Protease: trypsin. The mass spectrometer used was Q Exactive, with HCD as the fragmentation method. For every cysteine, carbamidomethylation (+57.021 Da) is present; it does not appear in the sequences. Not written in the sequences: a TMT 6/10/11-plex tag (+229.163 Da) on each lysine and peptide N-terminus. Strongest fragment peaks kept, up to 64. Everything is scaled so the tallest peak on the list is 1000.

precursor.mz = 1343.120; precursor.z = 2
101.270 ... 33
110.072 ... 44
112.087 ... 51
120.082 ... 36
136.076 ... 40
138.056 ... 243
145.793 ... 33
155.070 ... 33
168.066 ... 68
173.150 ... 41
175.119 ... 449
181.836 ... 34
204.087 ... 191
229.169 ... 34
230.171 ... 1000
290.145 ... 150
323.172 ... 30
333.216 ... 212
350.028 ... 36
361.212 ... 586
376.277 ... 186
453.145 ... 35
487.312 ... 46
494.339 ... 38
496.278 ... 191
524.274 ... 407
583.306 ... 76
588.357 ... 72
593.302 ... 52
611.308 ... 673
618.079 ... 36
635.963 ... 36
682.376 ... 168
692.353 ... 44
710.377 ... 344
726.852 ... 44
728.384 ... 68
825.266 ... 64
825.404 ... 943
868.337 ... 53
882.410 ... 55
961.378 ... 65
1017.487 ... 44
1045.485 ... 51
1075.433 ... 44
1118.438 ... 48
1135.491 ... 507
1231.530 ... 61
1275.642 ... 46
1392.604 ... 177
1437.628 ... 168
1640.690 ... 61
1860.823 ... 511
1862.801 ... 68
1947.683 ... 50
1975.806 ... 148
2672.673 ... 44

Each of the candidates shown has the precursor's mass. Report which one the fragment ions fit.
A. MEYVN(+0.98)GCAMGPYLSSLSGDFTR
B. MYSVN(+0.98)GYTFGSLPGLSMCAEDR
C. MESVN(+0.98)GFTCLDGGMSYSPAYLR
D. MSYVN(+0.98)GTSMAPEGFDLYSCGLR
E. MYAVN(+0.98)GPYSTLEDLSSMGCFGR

B fits best. Matched b and y ion counts: 2 for A, 13 for B, 2 for C, 7 for D and 3 for E.

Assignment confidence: 0.99
Marked peaks:
mz,ion
112.087,immonium R-NH3
120.082,immonium F
136.076,immonium Y
175.119,y1
230.171,cleaved tag
290.145,y2
333.216,a1
361.212,b1
496.278,a2
524.274,b2
583.306,a3
593.302,b3-H2O
611.308,b3
682.376,a4
692.353,b4-H2O
710.377,b4
825.404,b5
868.337,y7
882.410,b6
1017.487,a7
1045.485,b7
1135.491,y10
1231.530,y11-NH3
1392.604,y13
1860.823,y17